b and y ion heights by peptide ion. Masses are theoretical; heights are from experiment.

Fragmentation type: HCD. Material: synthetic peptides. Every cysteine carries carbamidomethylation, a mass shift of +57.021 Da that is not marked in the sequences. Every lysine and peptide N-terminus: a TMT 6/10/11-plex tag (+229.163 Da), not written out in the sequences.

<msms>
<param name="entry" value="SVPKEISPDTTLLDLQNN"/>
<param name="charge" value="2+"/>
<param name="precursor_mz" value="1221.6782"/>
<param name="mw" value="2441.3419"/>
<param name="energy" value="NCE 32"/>
<masses>1411.820 1243.616 1199.740 1155.651 1112.708 1098.630 1034.601 999.624 978.059 920.545 870.581 864.003 829.441 807.461 756.937 716.357 706.414 603.273 488.246 416.271 375.162 317.202 247.104 133.061</masses>
<heights>3 2 12 8 11 20 23 9 100 29 4 40 1 24 7 3 38 3 5 36 16 16 15 5</heights>
<annotation>"b9+" "y11+" "b7+" "b17++" "b6+" "b16++" "b15++" "b5+" "b14++" "b13++" "b4+" "b12++" "y7+" "b11++" "b10++" "y6+" "b9++" "y5+" "y4+" "b2+" "y3+" "b1+" "y2+" "y1+"</annotation>
</msms>

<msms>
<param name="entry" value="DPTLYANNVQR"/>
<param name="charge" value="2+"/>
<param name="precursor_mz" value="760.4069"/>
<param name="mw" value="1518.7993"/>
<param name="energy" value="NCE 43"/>
<masses>1175.617 1118.568 1078.564 1004.525 977.516 890.482 864.432 819.445 701.369 656.382 630.332 543.298 516.289 442.250 402.246 345.197 303.178 175.119</masses>
<heights>76 5 6 8 10 14 13 24 14 47 6 19 7 7 5 100 10 40</heights>
<annotation>"y10+" "b8+" "y9+" "b7+" "y8+" "b6+" "y7+" "b5+" "y6+" "b4+" "y5+" "b3+" "y4+" "b2+" "y3+" "b1+" "y2+" "y1+"</annotation>
</msms>

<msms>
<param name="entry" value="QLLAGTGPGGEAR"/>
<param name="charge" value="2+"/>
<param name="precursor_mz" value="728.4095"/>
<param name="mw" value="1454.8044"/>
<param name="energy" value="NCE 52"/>
<masses>872.422 870.525 813.503 801.385 712.456 655.434 643.316 586.294 584.397 489.242 471.313 432.220 375.199 358.229 246.156 175.119</masses>
<heights>3 3 1 2 6 8 5 4 21 2 42 2 2 100 36 40</heights>
<annotation>"y10+" "b7+" "b6+" "y9+" "b5+" "b4+" "y7+" "y6+" "b3+" "y5+" "b2+" "y4+" "y3+" "b1+" "y2+" "y1+"</annotation>
</msms>

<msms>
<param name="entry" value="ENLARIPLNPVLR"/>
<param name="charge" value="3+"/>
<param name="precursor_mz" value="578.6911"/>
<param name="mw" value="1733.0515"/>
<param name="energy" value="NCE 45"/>
<masses>921.588 813.478 808.504 780.477 711.451 688.430 674.401 657.377 631.409 625.875 598.367 586.340 568.853 512.311 484.324 473.256 463.785 407.243 387.271 359.213 288.203 175.119</masses>
<heights>9 3 55 5 12 7 23 35 3 57 15 44 22 8 23 49 19 26 2 19 9 100</heights>
<annotation>"y8+" "b5+" "y7+" "b12++" "y6+" "y12++" "b10++" "b4+" "y11++" "b9++" "y5+" "b3+" "b8++" "b7++" "y4+" "b2+" "b6++" "b5++" "y3+" "b1+" "y2+" "y1+"</annotation>
</msms>

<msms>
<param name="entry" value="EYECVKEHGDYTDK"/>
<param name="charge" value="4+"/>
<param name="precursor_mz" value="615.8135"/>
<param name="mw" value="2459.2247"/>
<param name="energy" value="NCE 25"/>
<masses>1064.521 927.462 870.441 853.416 811.349 775.914 767.392 755.414 698.863 695.659 657.317 651.319 634.341 623.635 603.978 597.285 592.350 569.280 550.635 532.764 530.938 522.276 517.612 511.931 491.303 464.235 378.210 376.276 359.213 296.679</masses>
<heights>3 41 19 11 3 8 25 39 45 24 35 36 18 85 8 17 70 100 3 17 35 3 3 51 43 2 5 27 2 3</heights>
<annotation>"y7+" "y6+" "y5+" "b10++" "b4+" "y9++" "b8++" "y4+" "b7++" "b13+++" "b12+++" "b3+" "b6++" "b11+++" "y11+++" "y8++" "y3+" "b10+++" "y10+++" "y7++" "b9+++" "b2+" "y9+++" "b8+++" "y2+" "y6++" "y4++" "y1+" "b1+" "y3++"</annotation>
</msms>